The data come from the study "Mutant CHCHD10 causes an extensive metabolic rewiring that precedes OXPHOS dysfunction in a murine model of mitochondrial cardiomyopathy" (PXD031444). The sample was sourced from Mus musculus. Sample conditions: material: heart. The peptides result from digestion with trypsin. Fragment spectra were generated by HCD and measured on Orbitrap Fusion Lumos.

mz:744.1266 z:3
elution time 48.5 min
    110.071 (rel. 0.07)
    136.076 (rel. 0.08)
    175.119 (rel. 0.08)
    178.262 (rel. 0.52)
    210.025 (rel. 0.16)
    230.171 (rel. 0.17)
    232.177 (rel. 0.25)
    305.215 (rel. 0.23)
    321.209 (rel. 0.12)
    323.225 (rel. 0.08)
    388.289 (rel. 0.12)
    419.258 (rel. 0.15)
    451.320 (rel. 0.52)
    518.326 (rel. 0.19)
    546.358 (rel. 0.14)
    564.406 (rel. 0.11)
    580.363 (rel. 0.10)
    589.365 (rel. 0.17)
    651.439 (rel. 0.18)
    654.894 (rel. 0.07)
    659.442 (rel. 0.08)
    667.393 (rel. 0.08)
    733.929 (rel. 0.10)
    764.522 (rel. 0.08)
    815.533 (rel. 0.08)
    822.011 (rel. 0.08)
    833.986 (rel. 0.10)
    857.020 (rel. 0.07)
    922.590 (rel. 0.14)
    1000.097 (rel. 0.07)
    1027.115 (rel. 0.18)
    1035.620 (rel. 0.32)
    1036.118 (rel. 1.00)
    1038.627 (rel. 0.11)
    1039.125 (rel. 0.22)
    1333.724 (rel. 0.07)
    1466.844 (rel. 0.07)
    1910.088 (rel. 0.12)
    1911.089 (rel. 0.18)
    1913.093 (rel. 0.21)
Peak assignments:
- y1, 451.320
- y2, 564.406
- y3, 651.439
- y4, 764.522
- y6, 922.590
- y11^2, 857.020
- b1, 419.258
- b2, 518.326
- b3, 589.365
- b7^2, 654.894
- b9, 1466.844
- b9^2, 733.929
- b11^2, 833.986
- cleaved tag, 305.215
Hits:
* (tmtpro)-NVAGTK(tmtpro)EGTLSIK(tmtpro) (prob. 99%)
Elemental formula: C80[13C]21H175N19[15N]6O29 | Theoretical neutral mass: 2229.3514 Da